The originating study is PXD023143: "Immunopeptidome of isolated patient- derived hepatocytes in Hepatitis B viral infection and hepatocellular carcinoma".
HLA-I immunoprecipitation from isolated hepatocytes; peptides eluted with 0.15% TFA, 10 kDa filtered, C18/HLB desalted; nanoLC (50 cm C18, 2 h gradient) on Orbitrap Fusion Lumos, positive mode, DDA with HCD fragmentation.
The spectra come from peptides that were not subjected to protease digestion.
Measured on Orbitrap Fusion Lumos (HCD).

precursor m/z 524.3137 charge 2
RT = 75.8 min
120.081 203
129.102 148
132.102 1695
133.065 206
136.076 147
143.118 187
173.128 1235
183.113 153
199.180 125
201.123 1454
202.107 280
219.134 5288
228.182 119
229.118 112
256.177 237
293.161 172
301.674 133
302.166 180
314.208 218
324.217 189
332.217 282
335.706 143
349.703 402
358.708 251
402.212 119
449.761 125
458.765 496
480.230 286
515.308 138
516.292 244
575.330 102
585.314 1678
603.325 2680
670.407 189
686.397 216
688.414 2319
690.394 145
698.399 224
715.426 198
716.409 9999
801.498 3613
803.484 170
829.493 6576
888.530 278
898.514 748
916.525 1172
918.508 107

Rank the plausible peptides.
RVPYSIISL - very high, 99%

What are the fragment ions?
716.41 is b6+, 829.49 is b7+, 219.13 is y2+, 801.50 is a7+, 603.33 is b5+, 688.41 is a6+, 132.10 is y1+, 585.31 is b5-H2O+, 201.12 is y2-H2O+, 916.53 is b8+, 898.51 is b8-H2O+, 458.77 is b8++, 349.70 is b6-H2O++, 332.22 is y3+, 888.53 is a8+, 358.71 is b6++, 516.29 is b4+, 256.18 is b2+, 698.40 is b6-H2O+, 314.21 is y3-H2O+, 302.17 is b5++, 293.16 is b5-H2O++, 136.08 is imm. Y, 515.31 is precursor-H2O++, 449.76 is b8-H2O++, 228.18 is a2+, 575.33 is a5+

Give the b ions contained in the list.
b2, b4, b5, b6, b7 and b8.